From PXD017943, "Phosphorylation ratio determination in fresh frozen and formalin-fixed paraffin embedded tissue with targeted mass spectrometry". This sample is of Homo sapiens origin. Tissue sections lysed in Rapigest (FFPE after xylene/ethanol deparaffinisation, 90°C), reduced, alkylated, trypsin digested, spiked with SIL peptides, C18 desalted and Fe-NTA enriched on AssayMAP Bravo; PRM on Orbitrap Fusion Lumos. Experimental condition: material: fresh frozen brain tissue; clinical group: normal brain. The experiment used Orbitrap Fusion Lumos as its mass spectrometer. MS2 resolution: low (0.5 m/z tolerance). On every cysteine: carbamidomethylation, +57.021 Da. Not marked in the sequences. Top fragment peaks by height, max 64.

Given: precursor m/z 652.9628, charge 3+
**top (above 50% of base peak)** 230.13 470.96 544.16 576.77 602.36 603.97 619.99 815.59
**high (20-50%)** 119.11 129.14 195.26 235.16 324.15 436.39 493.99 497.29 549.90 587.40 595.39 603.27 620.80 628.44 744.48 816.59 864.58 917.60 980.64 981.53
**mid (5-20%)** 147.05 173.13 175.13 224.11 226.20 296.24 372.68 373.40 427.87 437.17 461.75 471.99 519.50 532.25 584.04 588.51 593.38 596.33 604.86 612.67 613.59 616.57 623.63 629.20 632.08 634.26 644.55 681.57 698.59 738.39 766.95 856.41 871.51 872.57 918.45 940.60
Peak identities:
- 129.14: y(1)-H2O
- 147.05: y(1)
- 230.13: b(2)
- 324.15: y(5)^2
- 549.90: y(9)^2
- 576.77: y(14)^3
- 593.38: b(5)
- 698.59: y(12)-H3PO4^2
- 744.48: y(6)
- 766.95: y(13)-H3PO4^2
- 815.59: y(14)-H3PO4^2 or y(13)^2
- 864.58: y(14)^2
Putative peptide: TQPHEVS(+79.97)PEQPKDQEK
Chance of being right: 0.99
Molecular formula: C79H126N23O33P; Error: +2.0 ppm; Backbone bonds with an ion: 6 of 15; Source protein: Protein piccolo (PCLO, Q9Y6V0); Residues: 1436-1451; Species: Homo sapiens; Precursor neutral mass: 1955.867 Da